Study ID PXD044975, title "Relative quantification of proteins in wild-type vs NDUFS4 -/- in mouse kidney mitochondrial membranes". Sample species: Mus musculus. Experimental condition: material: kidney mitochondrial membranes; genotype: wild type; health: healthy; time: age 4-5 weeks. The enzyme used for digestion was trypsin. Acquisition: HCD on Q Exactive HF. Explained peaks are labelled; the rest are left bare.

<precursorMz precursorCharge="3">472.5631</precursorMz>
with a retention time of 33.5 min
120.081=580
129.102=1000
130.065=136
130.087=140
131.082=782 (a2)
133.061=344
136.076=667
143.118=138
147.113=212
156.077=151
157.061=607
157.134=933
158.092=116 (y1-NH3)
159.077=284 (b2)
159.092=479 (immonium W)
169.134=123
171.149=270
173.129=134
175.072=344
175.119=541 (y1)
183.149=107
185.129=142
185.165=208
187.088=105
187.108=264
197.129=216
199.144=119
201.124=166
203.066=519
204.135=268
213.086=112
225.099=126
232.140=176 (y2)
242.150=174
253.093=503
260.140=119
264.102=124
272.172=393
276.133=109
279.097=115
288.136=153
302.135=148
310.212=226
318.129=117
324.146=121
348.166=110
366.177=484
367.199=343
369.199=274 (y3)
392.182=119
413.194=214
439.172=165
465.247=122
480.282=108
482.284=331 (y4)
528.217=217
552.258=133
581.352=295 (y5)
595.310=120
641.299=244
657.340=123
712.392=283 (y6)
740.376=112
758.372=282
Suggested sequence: SAEETWMVIHGR (very strong)
PTMs: none
Calculated monoisotopic mass: 1414.6663 Da
Matched intensity: 21%
Protein's organism: Mus musculus
Observed mass: 1414.667 Da
Cleavage: one end was not made by the enzyme
Order taken from the database: S1-A2, E3-W6